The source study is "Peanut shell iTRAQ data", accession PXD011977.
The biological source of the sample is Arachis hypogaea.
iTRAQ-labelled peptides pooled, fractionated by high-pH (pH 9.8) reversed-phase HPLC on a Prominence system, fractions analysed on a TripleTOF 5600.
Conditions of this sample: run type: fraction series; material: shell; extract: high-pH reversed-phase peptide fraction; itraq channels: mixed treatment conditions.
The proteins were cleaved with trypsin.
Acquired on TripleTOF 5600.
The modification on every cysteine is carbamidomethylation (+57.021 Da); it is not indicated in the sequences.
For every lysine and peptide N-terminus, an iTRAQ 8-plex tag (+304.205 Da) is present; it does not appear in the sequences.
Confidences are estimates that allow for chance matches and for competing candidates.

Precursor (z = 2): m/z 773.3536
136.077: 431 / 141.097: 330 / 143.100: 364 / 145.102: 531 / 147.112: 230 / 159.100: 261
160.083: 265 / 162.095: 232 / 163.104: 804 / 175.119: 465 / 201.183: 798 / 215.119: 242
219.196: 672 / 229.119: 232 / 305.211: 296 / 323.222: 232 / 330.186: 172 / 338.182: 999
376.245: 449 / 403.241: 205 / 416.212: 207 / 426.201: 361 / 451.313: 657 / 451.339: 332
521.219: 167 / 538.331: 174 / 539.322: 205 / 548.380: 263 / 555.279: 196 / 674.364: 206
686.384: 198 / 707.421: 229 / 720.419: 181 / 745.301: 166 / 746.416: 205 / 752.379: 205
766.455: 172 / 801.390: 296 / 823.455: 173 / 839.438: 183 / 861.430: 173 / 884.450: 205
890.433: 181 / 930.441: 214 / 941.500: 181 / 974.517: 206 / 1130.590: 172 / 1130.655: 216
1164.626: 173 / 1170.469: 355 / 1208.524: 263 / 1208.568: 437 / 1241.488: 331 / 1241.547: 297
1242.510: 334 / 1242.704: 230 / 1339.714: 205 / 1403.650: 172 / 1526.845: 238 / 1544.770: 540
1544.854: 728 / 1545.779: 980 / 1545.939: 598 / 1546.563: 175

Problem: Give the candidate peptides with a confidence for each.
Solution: AYFDEYDYR
Conf.: secure, 99%

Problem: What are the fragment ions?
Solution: 175.119 y(1), 338.182 y(2), 745.301 y(5), 1170.469 y(8), 376.245 b(1), 539.322 b(2), 686.384 b(3), 930.441 b(5), 1208.524 b(7), 136.077 imm. Y, 305.211 cleaved tag